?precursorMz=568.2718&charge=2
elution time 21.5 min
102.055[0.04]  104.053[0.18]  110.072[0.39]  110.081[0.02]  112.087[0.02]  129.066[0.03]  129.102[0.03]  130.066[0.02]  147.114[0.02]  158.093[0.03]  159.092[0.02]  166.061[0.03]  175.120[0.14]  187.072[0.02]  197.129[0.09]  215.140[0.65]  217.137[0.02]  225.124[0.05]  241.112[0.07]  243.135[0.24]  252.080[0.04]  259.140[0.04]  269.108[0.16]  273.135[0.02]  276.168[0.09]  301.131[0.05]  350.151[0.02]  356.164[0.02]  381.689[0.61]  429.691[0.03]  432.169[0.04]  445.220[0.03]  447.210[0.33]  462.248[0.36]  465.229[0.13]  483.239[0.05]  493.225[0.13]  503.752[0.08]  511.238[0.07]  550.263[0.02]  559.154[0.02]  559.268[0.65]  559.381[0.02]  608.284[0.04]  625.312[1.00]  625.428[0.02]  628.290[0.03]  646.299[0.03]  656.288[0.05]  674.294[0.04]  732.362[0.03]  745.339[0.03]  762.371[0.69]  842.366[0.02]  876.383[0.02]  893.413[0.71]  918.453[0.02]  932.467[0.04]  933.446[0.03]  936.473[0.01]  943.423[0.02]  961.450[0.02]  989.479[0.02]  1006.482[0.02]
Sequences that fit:
1. EIMHYWTR, 99%
Precursor error: +0.9 ppm
Share of listed intensity explained: 90%
Bonds covered: 7 of 7
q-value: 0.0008
Matched peaks:
ion	m/z
y1	175.120
y2	276.168
y3	462.248
y4	625.312
y5	762.371
y5^2	381.689
y6	893.413
y6^2	447.210
y7^2	503.752
b2	243.135
b4	511.238
b5	674.294
y1-NH3	158.093
y2-NH3	259.140
y3-NH3	445.220
y4-NH3	608.284
y5-NH3	745.339
y6-NH3	876.383
y7-NH3	989.479
b2-H2O	225.124
b3-H2O	356.164
b4-H2O	493.225
b5-H2O	656.288
b6-H2O	842.366
b7-H2O	943.423
a1	102.055
a2	215.140
a4	483.239
p-H2O^2	559.268
MH-CO internal	241.112
MH internal	269.108
HY-CO internal	273.135
HY internal	301.131
YW internal	350.151
MHY internal	432.169
Imm-M	104.053
Imm-H	110.072
Imm-R-NH3	112.087
Imm-W	159.092

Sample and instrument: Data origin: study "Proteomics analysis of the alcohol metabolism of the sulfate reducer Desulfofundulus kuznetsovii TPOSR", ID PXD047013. The sample was prepared from Desulfofundulus sp. TPOSR. Proteins were proteolysed with trypsin. Spectra from Orbitrap Exploris 480, fragmentation method HCD.